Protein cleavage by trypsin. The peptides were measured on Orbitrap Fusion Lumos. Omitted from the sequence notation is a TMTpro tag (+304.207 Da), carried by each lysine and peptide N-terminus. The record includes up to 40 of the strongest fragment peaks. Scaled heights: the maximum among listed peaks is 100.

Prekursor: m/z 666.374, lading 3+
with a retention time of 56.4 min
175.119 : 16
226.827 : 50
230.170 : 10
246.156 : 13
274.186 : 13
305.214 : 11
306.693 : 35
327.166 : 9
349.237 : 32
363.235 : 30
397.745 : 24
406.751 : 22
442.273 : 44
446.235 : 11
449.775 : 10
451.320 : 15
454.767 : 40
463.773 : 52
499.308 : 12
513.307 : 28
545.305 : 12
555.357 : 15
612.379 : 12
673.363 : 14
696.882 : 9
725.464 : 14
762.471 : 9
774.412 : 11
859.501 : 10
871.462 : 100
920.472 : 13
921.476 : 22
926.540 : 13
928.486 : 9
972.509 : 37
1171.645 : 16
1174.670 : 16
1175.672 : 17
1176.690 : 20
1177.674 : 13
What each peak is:
m/z 175.119: y1 +R
m/z 246.156: y2 +A
m/z 446.235: y4 +AE
m/z 545.305: y5 +V
m/z 673.363: y6 +Q
m/z 774.412: y7 +T
m/z 871.462: y8 +P
m/z 972.509: y9 +T
m/z 442.273: b1 +H
m/z 555.357: b2 +I
m/z 612.379: b3 +G
m/z 306.693: b3^2
m/z 725.464: b4 +L
m/z 363.235: b4^2
m/z 406.751: b5^2 +S
m/z 926.540: b6 +N
m/z 463.773: b6^2
m/z 513.307: b7^2 +V
m/z 397.745: b5-H2O^2
m/z 454.767: b6-H2O^2
m/z 327.166: int PTQ
m/z 305.214: tag ion
Rank 1: HIGLSNVTPTQVAEAR [0.99]
Modified residues: only the fixed ones
Formula: C80[13C]7H146N24[15N]2O27
Explained intensity: 66%
Bond coverage: 14 of 15
Order not shown by the fragments: A13-E14